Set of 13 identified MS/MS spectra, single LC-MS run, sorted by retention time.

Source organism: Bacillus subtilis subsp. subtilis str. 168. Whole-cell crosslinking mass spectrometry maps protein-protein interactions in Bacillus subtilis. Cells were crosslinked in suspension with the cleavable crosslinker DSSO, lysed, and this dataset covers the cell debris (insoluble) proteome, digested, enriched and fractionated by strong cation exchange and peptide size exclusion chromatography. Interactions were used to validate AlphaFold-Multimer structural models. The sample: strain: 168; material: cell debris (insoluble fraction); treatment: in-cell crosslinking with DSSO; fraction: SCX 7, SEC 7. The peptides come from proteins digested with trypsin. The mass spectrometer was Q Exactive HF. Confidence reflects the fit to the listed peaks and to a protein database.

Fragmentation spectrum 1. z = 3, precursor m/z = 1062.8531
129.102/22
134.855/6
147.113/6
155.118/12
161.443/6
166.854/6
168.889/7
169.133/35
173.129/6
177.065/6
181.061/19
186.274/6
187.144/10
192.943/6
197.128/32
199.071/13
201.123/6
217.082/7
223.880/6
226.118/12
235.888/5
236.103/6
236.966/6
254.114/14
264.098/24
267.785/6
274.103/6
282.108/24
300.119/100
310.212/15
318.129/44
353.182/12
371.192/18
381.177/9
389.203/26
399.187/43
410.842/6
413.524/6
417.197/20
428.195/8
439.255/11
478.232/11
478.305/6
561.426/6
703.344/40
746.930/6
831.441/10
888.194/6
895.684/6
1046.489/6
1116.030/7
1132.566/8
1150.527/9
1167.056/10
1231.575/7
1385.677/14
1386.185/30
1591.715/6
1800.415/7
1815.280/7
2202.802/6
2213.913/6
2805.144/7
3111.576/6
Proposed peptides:
1) ESTVPVLETGAGNC[+71.0371]HIFIDETAKPQMAEK | probable
Peak identities: 147.113: y1, 478.232: y4, 703.344: y6, 831.441: y7, 1132.566: y10, 1116.030: y20^2, 1385.677: y25^2, 217.082: b2, 318.129: b3, 417.197: b4, 129.102: y1-H2O, 199.071: b2-H2O, 300.119: b3-H2O, 399.187: b4-H2O, 389.203: a4, 310.212: PVL internal, 428.195: PQMA internal, 439.255: PVLE internal, 1386.185: y25^2+i

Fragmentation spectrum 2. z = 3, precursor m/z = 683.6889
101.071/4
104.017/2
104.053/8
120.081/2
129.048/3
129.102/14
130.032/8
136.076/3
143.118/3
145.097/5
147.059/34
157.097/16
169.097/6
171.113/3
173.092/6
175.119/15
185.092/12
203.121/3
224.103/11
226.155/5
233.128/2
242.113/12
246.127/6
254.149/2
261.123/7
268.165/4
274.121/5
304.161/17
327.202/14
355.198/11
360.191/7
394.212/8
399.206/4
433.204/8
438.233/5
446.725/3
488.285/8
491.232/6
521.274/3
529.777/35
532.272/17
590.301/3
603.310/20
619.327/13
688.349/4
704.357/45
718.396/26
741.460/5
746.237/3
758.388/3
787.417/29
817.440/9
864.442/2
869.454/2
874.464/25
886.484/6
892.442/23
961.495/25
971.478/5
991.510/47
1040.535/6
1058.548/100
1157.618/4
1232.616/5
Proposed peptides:
1) KPYVMVC[+71.0371]VPSGITAVEER | probable
Peak identities: 175.119: y1, 304.161: y2, 433.204: y3, 532.272: y4, 603.310: y5, 704.357: y6, 817.440: y7, 874.464: y8, 961.495: y9, 1058.548: y10, 529.777: y10^2, 1157.618: y11, 226.155: b2, 488.285: b4, 619.327: b5, 718.396: b6, 892.442: b7, 446.725: b7^2, 991.510: b8, 1232.616: b11, 1040.535: y10-H2O, 864.442: b16-H2O^2, 143.118: GI-CO internal, 145.097: TA-CO internal, 157.097: PS-CO internal, 171.113: GI internal, 173.092: TA internal, 185.092: PS internal, 224.103: PSG-H2O internal, 233.128: PY-CO internal, 242.113: PSG internal, 246.127: VC[+71.0371]-CO internal, 261.123: PY internal, 274.121: VC[+71.0371] internal, 355.198: PSGI internal, 360.191: PYV internal, 491.232: PYVM internal, 590.301: PYVMV internal, 104.053: imm. M, 136.076: imm. Y

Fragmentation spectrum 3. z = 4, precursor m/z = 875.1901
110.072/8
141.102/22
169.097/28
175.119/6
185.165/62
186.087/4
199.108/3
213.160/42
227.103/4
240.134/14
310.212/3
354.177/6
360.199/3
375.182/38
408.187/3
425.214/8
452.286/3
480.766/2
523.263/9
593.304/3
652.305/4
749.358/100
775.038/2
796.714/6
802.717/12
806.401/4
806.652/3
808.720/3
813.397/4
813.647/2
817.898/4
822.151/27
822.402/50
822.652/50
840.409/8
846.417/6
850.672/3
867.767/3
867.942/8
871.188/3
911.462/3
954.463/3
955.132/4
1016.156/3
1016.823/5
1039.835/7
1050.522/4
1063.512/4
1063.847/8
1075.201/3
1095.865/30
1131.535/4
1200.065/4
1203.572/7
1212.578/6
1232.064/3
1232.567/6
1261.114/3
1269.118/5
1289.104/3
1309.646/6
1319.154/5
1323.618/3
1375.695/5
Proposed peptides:
1) VLPAANASVVLHAEM(ox)EDGRVVSGESTIPEYGQR | probable
Peak identities: 175.119: y1, 360.199: y3, 523.263: y4, 652.305: y5, 749.358: y6, 375.182: y6^2, 1050.522: y9, 1323.618: y12, 867.942: y16^2, 1232.064: y22^2, 954.463: y26^3, 1016.156: y28^3, 1039.835: y29^3, 1095.865: y31^3, 822.151: y31^4, 213.160: b2, 310.212: b3, 452.286: b5, 1200.065: y22-CH4SO^2, 1309.646: b26-H2O^2, 185.165: a2, 141.102: PA-CO internal, 169.097: PA internal, 186.087: AN internal, 199.108: PE-CO internal, 227.103: PE internal, 240.134: PAA internal, 354.177: PAAN internal, 425.214: PAANA internal, 110.072: imm. H, 822.402: y31^4+i, 822.652: y31^4+2i, 1232.567: y22^2+i

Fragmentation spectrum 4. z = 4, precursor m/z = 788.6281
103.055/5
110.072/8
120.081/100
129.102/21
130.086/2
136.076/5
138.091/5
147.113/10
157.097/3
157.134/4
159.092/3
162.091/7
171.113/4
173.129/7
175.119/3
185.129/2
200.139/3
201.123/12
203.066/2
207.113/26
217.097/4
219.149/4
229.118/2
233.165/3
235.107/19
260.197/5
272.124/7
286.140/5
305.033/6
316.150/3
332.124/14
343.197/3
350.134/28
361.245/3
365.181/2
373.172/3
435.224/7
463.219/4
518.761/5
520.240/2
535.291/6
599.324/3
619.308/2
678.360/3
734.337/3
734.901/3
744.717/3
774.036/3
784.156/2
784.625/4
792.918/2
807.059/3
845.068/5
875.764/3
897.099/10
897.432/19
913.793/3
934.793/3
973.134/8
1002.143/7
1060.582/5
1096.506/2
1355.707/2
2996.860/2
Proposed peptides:
1) FSDLGVDVKEDDTM[+15.9949]DITGHGAGNLIC[+71.0371]TLK | probable
Peak identities: 147.113: y1, 260.197: y2, 361.245: y3, 535.291: y4, 1060.582: y10, 599.324: y11^2, 1355.707: y13, 678.360: y13^2, 734.901: y14^2, 845.068: y23^3, 897.099: y25^3, 934.793: y26^3, 973.134: y27^3, 1002.143: y28^3, 235.107: b2, 350.134: b3, 463.219: b4, 520.240: b5, 619.308: b6, 734.337: b7, 129.102: y1-H2O, 130.086: y1-NH3, 217.097: b2-H2O, 332.124: b3-H2O, 207.113: a2, 435.224: a4, 157.097: GV internal, 171.113: LG internal, 201.123: DL-CO internal, 203.066: SD internal, 229.118: DL internal, 272.124: GVD internal, 286.140: DLG internal, 316.150: SDL internal, 343.197: DVK internal, 373.172: KED internal, 110.072: imm. H, 120.081: imm. F, 897.432: y25^3+i

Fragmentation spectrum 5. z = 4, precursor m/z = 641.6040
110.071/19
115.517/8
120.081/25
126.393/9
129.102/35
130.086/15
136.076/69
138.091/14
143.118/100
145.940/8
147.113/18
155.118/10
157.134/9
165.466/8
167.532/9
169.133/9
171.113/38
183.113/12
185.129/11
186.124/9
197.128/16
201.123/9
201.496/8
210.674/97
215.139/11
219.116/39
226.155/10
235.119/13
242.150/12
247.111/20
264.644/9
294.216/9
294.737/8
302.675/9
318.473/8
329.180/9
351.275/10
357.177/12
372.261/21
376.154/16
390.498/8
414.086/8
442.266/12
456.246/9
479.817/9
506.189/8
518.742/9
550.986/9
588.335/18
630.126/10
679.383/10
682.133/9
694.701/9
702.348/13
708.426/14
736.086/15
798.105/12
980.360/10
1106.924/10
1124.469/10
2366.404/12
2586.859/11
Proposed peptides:
1) M(ox)VELNVYNGIPHLLAPVVTDPKK | probable
Peak identities: 147.113: y1, 372.261: y3, 588.335: y5, 442.266: y8^2, 247.111: b2, 376.154: b3, 702.348: b6, 129.102: y1-H2O, 130.086: y1-NH3, 183.113: b2-CH4SO, 219.116: a2, 357.177: ELN internal, 456.246: VELN internal, 110.071: imm. H, 136.076: imm. Y

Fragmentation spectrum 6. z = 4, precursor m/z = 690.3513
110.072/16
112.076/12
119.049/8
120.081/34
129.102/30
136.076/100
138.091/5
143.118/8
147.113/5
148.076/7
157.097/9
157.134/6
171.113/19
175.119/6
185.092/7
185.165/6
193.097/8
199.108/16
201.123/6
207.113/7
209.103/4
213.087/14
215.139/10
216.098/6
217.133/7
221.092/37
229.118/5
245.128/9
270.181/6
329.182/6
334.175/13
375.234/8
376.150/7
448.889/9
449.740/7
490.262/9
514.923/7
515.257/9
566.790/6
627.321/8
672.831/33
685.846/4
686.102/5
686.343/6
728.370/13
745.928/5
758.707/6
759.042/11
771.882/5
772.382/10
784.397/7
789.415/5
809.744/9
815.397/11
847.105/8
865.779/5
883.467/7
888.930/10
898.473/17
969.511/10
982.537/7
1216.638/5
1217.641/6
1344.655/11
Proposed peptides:
1) YGLLEAHVVFSPTPDYAGITHDLSR | secure
Peak identities: 175.119: y1, 375.234: y3, 490.262: y4, 627.321: y5, 728.370: y6, 898.473: y8, 449.740: y8^2, 969.511: y9, 566.790: y10^2, 1344.655: y12, 672.831: y12^2, 448.889: y12^3, 771.882: y14^2, 514.923: y14^3, 815.397: y15^2, 888.930: y16^2, 865.779: y24^3, 221.092: b2, 334.175: b3, 784.397: b7, 883.467: b8, 982.537: b9, 1216.638: b11, 193.097: a2, 685.846: precursor-H2O^4, 143.118: GL-CO internal, 157.097: SP-CO internal, 171.113: GL internal, 185.092: SP internal, 199.108: PT internal, 201.123: LS internal, 209.103: AH internal, 213.087: PD internal, 215.139: IT internal, 229.118: DL internal, 376.150: PDY internal, 110.072: imm. H, 120.081: imm. F, 136.076: imm. Y, 515.257: y14^3+i, 686.102: precursor-H2O^4+i, 1217.641: b11+i

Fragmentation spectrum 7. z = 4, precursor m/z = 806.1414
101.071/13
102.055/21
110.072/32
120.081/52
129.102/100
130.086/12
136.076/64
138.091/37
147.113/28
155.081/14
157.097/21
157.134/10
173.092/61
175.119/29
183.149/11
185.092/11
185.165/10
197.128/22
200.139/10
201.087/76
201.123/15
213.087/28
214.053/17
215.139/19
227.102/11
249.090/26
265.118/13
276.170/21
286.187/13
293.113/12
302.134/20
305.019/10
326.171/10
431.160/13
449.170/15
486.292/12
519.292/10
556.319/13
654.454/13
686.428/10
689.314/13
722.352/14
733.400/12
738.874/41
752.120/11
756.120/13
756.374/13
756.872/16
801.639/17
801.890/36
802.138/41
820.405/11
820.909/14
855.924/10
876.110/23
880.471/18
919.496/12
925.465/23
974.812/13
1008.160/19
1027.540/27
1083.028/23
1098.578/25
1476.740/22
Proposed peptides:
1) AETM(ox)FSVFKPDIEAYPSGHAFFMQSVLR | probable
Peak identities: 175.119: y1, 733.400: y6, 880.471: y7, 1027.540: y8, 1098.578: y9, 1476.740: y13, 738.874: y13^2, 820.405: y14^2, 855.924: y15^2, 1083.028: y19^2, 722.352: y19^3, 876.110: y23^3, 756.120: y26^4, 201.087: b2, 302.134: b3, 449.170: b4, 431.160: b4-H2O, 173.092: a2, 801.639: precursor-H2O^4, 801.890: precursor-NH3^4, 157.097: PS-CO internal, 185.092: PS internal, 213.087: PD internal, 249.090: TM(ox) internal, 276.170: FK internal, 326.171: PDI internal, 689.314: PDIEAY internal, 101.071: imm. Q, 102.055: imm. E, 110.072: imm. H, 120.081: imm. F, 136.076: imm. Y, 756.374: y26^4+i, 802.138: precursor-NH3^4+i, 820.909: y14^2+i

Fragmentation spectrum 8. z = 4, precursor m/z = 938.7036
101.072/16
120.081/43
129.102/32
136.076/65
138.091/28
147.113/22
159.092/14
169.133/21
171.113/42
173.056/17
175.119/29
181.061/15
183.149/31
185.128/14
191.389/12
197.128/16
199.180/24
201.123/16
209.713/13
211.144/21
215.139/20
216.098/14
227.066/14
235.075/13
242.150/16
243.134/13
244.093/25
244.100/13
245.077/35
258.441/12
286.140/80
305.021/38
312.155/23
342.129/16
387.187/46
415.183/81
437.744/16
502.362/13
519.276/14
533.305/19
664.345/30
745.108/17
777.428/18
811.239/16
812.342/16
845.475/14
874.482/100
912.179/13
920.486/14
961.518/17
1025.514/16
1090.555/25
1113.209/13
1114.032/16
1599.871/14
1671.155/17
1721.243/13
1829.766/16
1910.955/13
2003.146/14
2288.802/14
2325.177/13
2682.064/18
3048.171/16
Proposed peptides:
1) LGDEPVDTYSLESWREHIGYVSQESPLMSGTIR | probable
Peak identities: 175.119: y1, 533.305: y5, 664.345: y6, 777.428: y7, 874.482: y8, 437.744: y8^2, 961.518: y9, 1090.555: y10, 1113.209: y29^3, 171.113: b2, 286.140: b3, 415.183: b4, 387.187: a4, 312.155: PVD internal, 342.129: DEP internal, 101.072: imm. Q, 136.076: imm. Y, 159.092: imm. W

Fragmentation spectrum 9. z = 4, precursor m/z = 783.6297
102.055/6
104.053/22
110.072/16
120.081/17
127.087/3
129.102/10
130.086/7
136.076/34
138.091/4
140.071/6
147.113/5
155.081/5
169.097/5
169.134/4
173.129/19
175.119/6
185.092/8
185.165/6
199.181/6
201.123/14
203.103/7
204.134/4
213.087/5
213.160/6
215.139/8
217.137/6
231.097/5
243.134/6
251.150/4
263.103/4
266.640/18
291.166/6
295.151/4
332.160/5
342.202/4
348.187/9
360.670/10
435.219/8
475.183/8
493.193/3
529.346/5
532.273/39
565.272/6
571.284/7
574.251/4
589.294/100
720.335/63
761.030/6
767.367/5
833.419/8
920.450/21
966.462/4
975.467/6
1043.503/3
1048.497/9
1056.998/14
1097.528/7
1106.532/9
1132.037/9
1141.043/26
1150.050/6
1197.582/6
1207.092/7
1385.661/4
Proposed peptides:
1) ETFDVLHSIDLDIHQGEYVSIMGPSGSGK | secure
Peak identities: 147.113: y1, 204.134: y2, 291.166: y3, 348.187: y4, 435.219: y5, 532.273: y6, 266.640: y6^2, 589.294: y7, 295.151: y7^2, 720.335: y8, 360.670: y8^2, 833.419: y9, 920.450: y10, 231.097: b2, 493.193: b4, 1385.661: b12, 975.467: b17^2, 1056.998: b18^2, 1106.532: b19^2, 1150.050: b20^2, 129.102: y1-H2O, 130.086: y1-NH3, 571.284: y7-H2O, 213.087: b2-H2O, 475.183: b4-H2O, 574.251: b5-H2O, 966.462: b17-H2O^2, 1097.528: b19-H2O^2, 1141.043: b20-H2O^2, 1197.582: b21-H2O^2, 102.055: a1, 203.103: a2, 127.087: GP-CO internal, 155.081: GP internal, 173.129: SI-CO internal, 185.092: PS internal, 185.165: VL-CO internal, 201.123: SI internal, 213.160: VL internal, 251.150: LH internal, 263.103: FD internal, 342.202: IDL internal, 104.053: imm. M, 110.072: imm. H, 120.081: imm. F, 136.076: imm. Y

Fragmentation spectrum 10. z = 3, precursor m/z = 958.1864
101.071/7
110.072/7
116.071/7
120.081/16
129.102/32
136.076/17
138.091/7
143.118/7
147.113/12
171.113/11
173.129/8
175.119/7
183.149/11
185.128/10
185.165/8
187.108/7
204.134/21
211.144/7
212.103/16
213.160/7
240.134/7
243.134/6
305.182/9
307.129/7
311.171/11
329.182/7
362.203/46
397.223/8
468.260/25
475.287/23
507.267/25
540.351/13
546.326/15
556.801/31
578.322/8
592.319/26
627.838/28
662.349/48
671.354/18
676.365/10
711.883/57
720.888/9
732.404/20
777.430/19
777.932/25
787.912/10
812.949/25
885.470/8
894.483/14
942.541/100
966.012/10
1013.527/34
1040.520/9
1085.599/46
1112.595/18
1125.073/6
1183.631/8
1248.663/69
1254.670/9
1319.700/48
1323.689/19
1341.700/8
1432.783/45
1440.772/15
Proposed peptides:
1) KALAGLSEEQVAASVIAYEPIWAIGTGK | probable
Peak identities: 147.113: y1, 204.134: y2, 305.182: y3, 362.203: y4, 475.287: y5, 546.326: y6, 732.404: y7, 942.541: y9, 966.012: b19^2, 129.102: y1-H2O, 187.108: y2-NH3, 329.182: AGLS internal, 397.223: PIW internal, 468.260: PIWA internal, 101.071: imm. Q, 136.076: imm. Y

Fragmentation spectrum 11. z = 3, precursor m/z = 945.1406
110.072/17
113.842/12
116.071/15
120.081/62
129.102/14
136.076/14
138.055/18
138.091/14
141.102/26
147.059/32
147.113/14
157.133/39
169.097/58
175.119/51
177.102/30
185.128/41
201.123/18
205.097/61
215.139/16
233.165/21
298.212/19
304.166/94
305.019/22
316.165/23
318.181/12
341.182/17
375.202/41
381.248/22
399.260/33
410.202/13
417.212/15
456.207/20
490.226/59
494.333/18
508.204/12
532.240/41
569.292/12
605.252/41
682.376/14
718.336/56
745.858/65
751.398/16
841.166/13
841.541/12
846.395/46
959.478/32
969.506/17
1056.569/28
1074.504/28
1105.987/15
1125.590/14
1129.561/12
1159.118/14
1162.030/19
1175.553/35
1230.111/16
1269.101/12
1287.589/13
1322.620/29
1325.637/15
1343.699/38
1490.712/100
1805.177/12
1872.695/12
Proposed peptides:
1) GFVAPSGVDLIC[+71.0371]IPAFTDIQIDGEER | probable
Peak identities: 175.119: y1, 490.226: y4, 605.252: y5, 718.336: y6, 846.395: y7, 959.478: y8, 1074.504: y9, 1175.553: y10, 1322.620: y11, 1490.712: y13, 745.858: y13^2, 1230.111: y22^2, 205.097: b2, 304.166: b3, 375.202: b4, 1056.569: b11, 1343.699: b13, 1129.561: y20-NH3^2, 177.102: a2, 141.102: AP-CO internal, 169.097: AP internal, 316.165: PAF internal, 318.181: FVA internal, 341.182: PSGV internal, 417.212: PAFT internal, 456.207: PSGVD internal, 532.240: PAFTD internal, 569.292: PSGVDL internal, 120.081: imm. F

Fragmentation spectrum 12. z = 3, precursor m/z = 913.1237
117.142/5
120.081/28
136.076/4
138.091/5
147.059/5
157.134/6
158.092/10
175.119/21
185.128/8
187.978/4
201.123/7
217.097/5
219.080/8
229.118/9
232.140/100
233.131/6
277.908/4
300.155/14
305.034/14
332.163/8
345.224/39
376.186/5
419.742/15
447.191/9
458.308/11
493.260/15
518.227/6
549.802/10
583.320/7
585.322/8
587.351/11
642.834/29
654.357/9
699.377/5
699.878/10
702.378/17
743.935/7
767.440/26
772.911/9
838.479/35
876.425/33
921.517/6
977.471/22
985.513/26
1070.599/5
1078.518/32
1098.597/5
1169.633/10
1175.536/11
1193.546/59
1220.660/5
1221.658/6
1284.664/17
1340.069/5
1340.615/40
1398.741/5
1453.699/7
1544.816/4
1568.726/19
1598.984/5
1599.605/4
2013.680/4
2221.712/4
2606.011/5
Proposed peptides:
1) RPSLEALAM[+15.9949]LADLFDTTC[+71.0371]DELLGR | probable
Peak identities: 175.119: y1, 232.140: y2, 345.224: y3, 458.308: y4, 587.351: y5, 702.378: y6, 876.425: y7, 977.471: y8, 1078.518: y9, 1193.546: y10, 1340.615: y11, 1453.699: y12, 1568.726: y13, 583.320: b5, 654.357: b6, 767.440: b7, 838.479: b8, 419.742: b8^2, 985.513: b9, 493.260: b9^2, 1098.597: b10, 549.802: b10^2, 1169.633: b11, 585.322: b11^2, 1284.664: b12, 642.834: b12^2, 699.377: b13^2, 1544.816: b14, 772.911: b14^2, 158.092: y1-NH3, 1175.536: y10-H2O, 921.517: b9-CH4SO, 1220.660: b12-CH4SO, 1070.599: a10, 157.134: AL-CO internal, 185.128: AL internal, 201.123: SL internal, 219.080: AM[+15.9949] internal, 229.118: DL internal, 300.155: LAD internal, 332.163: LAM[+15.9949] internal, 376.186: DLF internal, 447.191: M[+15.9949]LAD internal, 120.081: imm. F, 1221.658: b12-CH4SO+i

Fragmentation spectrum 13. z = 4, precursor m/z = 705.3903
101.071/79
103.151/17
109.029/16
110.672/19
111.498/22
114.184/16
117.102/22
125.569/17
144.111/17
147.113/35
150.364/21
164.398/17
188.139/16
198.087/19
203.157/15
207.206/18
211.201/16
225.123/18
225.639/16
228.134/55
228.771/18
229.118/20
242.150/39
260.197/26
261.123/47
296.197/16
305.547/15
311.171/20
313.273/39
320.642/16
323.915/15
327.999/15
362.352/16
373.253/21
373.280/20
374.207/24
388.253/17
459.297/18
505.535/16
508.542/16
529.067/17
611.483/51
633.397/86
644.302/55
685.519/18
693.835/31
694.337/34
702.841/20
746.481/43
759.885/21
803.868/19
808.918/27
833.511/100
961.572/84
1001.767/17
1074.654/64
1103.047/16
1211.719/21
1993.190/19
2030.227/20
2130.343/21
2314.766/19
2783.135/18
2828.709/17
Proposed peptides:
1) DIHDSIGHELTSVIVQLQSLPYILK | probable
Peak identities: 147.113: y1, 260.197: y2, 373.280: y3, 633.397: y5, 746.481: y6, 833.511: y7, 961.572: y8, 1074.654: y9, 229.118: b2, 702.841: b13^2, 808.918: b15^2, 644.302: b12-H2O^2, 693.835: b13-H2O^2, 374.207: LPY internal, 101.071: imm. Q, 694.337: b13-H2O^2+i